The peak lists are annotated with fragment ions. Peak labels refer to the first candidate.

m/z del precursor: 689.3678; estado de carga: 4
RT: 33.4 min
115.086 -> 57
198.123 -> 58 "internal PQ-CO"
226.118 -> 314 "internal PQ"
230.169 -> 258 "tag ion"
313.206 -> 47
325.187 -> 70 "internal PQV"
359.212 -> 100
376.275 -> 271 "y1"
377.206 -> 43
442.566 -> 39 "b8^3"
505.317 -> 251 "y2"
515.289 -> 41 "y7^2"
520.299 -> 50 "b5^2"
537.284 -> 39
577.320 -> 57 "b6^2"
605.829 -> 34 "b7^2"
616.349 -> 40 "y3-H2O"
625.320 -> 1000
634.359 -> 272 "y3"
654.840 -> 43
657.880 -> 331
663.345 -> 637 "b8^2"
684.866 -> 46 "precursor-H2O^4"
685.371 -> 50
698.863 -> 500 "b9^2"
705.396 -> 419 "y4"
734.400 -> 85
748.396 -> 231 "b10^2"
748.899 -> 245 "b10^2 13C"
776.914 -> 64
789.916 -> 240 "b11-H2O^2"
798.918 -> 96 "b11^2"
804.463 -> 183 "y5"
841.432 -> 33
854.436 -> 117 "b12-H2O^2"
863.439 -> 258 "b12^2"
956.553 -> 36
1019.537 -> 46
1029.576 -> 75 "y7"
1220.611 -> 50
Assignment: [TMT6plex]-K[TMT6plex]GHEENGDAVTEPQVAEEK[TMT6plex] (0.99)
Mods: a TMT 6/10/11-plex tag on the N-terminus, a TMT 6/10/11-plex tag on K1 and a TMT 6/10/11-plex tag on K19 | Molecular formula: C109[13C]12H195N28[15N]3O41 | Calculated mass: 2753.4440 Da | Precursor error: -0.7 ppm | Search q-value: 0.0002 | Protein's organism: Mus musculus | Residues whose order the peaks leave open: K1-E5, P13-Q14

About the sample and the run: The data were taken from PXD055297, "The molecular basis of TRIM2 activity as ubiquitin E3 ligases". Organisms in this study: Homo sapiens and Mus musculus. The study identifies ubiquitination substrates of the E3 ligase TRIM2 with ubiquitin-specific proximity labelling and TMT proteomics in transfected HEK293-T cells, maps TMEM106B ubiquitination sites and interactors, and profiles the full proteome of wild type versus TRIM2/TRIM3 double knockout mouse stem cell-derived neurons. Sample conditions: method: TMT isobaric labelling, high pH reversed-phase fractionation, nanoLC-MS/MS DDA; fraction: fraction 7. The protease used was trypsin. These are HCD spectra.